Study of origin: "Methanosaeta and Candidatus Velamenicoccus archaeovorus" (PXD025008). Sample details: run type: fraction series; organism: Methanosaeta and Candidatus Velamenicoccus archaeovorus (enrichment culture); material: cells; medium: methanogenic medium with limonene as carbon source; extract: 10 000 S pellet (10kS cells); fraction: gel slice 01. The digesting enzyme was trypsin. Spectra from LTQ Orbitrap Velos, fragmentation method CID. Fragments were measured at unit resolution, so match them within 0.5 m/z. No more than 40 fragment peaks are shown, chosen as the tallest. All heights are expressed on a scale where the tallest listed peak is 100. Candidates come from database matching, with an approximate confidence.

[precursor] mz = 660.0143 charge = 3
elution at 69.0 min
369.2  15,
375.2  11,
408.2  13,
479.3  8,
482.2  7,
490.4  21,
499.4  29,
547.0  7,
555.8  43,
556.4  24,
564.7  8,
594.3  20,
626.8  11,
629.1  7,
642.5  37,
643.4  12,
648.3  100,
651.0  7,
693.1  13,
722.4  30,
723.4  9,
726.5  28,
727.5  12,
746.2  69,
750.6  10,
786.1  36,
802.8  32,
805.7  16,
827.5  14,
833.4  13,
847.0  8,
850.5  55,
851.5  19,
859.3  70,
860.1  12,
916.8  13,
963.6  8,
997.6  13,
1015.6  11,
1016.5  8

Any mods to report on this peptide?
No, none.

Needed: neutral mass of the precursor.
A neutral mass of 1977.021 Da follows from (m/z − 1.00728) × 3.

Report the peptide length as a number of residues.
It has 18 residues.

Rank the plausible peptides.
SPLAPFITSTLQQDAFNK (prob. 99%)

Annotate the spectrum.
408.2 is y3, 479.3 is y4, 594.3 is y5, 722.4 is y6, 850.5 is y7, 963.6 is y8, 482.2 is y8++, 626.8 is y11++, 805.7 is y14++, 369.2 is b4, 726.5 is b7, 827.5 is b8, 1015.6 is b10, 564.7 is b11++, 629.1 is b12++, 693.1 is b13++, 750.6 is b14++, 786.1 is b15++, 859.3 is b16++, 916.8 is b17++, 833.4 is y7-NH3, 997.6 is b10-H2O, 499.4 is b10-H2O++, 723.4 is y6 isotope, 727.5 is b7 isotope, 851.5 is y7 isotope, 1016.5 is b10 isotope

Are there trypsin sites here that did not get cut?
Missed sites: 0.

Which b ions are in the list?
b4, b7, b8, b10, b11, b12, b13, b14, b15, b16 and b17.

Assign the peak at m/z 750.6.
m/z: 750.6 | Ion: b14++ | Description: the first 14 residues (SPLAPFITSTLQQD), charge 2+

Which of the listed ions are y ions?
y3, y4, y5, y6, y7, y8, y11 and y14.